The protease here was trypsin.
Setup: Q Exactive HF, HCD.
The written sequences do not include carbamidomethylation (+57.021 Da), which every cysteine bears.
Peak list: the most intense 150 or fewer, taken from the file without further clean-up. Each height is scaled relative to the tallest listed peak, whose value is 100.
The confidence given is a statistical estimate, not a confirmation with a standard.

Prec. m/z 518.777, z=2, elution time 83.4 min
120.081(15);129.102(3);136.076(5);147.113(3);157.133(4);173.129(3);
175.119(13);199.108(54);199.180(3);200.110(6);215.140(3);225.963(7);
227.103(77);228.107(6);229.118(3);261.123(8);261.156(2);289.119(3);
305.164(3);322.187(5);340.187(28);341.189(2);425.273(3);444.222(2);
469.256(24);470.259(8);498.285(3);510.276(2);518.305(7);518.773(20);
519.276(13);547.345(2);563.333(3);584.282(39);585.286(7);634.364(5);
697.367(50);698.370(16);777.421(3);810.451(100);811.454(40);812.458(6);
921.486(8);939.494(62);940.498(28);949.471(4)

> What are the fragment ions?
810.451 = y6, 227.103 = b2, 939.494 = y7, 199.108 = a2, 697.367 = y5, 811.454 = y6 13C, 584.282 = y4, 940.498 = y7 13C, 340.187 = b3, 469.256 = y3, 518.773 = parent(2+), 698.370 = y5 13C, 120.081 = F immonium, 519.276 = parent(2+) 13C, 175.119 = y1, 921.486 = y7-H2O, 470.259 = y3 13C, 585.286 = y4 13C, 812.458 = y6 13C2, 200.110 = a2 13C, 228.107 = b2 13C, 322.187 = y2, 229.118 = internal ID, 305.164 = y2-NH3, 341.189 = b3 13C

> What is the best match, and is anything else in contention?
PELIDFFR (99%)

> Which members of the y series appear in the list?
y1, y2, y3, y4, y5, y6 and y7.